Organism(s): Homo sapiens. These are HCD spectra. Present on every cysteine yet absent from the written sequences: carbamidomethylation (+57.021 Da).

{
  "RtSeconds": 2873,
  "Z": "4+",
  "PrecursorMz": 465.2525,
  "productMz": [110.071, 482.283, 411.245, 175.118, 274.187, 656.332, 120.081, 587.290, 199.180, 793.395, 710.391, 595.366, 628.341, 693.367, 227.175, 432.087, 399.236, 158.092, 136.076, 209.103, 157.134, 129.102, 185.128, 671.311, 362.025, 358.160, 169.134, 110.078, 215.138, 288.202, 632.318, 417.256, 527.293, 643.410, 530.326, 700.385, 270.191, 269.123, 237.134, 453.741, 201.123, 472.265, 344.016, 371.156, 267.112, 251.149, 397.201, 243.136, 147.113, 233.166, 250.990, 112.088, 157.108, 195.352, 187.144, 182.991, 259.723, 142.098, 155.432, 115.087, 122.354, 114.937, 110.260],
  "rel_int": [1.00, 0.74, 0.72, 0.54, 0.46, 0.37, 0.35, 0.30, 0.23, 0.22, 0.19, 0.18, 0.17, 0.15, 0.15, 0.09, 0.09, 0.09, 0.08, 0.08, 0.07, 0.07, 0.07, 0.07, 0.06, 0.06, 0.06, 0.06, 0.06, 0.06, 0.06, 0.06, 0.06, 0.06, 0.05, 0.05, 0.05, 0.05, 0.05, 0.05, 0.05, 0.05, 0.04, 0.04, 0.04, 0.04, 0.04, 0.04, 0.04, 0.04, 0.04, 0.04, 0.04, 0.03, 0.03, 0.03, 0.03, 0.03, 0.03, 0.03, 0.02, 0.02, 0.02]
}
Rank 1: RLEQEHLLEDIAHVR - 99%
Mods: none; Formula: C80H132N26O25; Theoretical neutral mass: 1856.9857 Da; Share of listed intensity explained: 73%; Cleavages seen: 12 of 14; Protein: Neurofilament heavy polypeptide (NEFH, P12036); Position in protein: 168-182
Peak annotations: 110.07 Imm-H | 112.09 Imm-R-NH3 | 157.11 y1-H2O | 157.13 int IA-CO | 158.09 y1-NH3 | 175.12 y1 | 185.13 int IA | 199.18 int LL-CO | 209.10 int AH | 227.18 int LL | 237.13 int HV | 251.15 int HL | 270.19 b2 | 274.19 y2 | 358.16 int LED | 397.20 b6++ | 399.24 b3 | 411.25 y3 | 453.74 b7++ | 482.28 y4 | 527.29 b4 | 595.37 y5 | 628.34 a5 | 632.32 b10++ | 656.33 b5 | 693.37 y6-NH3 | 710.39 y6 | 793.40 b6